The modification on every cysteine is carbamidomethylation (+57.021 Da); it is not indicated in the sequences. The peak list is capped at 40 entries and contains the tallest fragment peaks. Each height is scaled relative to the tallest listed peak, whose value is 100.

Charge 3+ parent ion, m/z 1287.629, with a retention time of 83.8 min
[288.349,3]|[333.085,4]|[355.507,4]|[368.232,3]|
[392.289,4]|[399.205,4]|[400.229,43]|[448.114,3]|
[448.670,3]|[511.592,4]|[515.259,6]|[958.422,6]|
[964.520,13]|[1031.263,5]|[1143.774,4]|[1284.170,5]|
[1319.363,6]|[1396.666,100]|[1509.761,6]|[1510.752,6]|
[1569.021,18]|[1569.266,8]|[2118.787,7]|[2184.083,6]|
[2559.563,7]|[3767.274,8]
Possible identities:
1. KSNFFQLVAEDGIQLTDCGDIIPVELNEAEDPQR | 60%
Fragment assignments: 333.085 -> internal-DCG, 400.229 -> y3, 448.114 -> internal-DCGD, 515.259 -> y4, 958.422 -> y8, 964.520 -> b8, 1396.666 -> y12, 1509.761 -> y13, 1510.752 -> y13 iso1

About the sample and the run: The sample material stems from Schistosoma mansoni. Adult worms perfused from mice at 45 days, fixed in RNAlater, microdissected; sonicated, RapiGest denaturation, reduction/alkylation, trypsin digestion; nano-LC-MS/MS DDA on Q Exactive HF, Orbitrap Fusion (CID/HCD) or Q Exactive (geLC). Recorded for this sample: material: esophageal fragment; time: adult, 45 days after mouse infection. For digestion, trypsin was used.